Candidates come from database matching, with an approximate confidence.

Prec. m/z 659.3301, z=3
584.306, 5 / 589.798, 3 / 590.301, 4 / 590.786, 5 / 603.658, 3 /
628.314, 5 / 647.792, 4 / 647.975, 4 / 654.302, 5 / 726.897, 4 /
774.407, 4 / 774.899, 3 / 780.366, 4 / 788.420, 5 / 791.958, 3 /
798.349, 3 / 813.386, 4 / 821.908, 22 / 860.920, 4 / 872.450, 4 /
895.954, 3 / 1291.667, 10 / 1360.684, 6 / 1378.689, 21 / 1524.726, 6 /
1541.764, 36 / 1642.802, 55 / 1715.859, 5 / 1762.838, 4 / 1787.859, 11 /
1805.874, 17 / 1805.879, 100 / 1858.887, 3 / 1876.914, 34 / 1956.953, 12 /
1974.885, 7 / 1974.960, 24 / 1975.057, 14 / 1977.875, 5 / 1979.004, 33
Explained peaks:
788.420 → y(6)+
589.798 → y(9)++ +NFE
1291.667 → y(10)+ +I
1378.689 → y(11)+ +S
1541.764 → y(12)+ +Y
1642.802 → y(13)+ +T
821.908 → y(13)++
1805.874 → y(14)+ +Y
1876.914 → y(15)+ +A
1360.684 → y(11)-H2O+
1524.726 → y(12)-NH3+
813.386 → y(13)-NH3++
1787.859 → y(14)-H2O+
1858.887 → y(15)-H2O+
590.301 → y(9)++ M+1
Suggested sequence: VAYTYSINFEEEKNIR, firm
Molecular formula: C89H134N22O29; Calculated mass: 1974.9687 Da; Backbone bonds with an ion: 8 of 15; Order not shown by the fragments: N8-E10, E11-R16

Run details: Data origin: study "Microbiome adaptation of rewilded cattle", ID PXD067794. The material is from Bos taurus. Recorded for this sample: material: feces; setting: rewilded free-ranging herd, forest and coastal foraging; extract: microbial cell protein, in-gel tryptic digest. The proteins underwent trypsin digestion. The instrument was timsTOF Pro.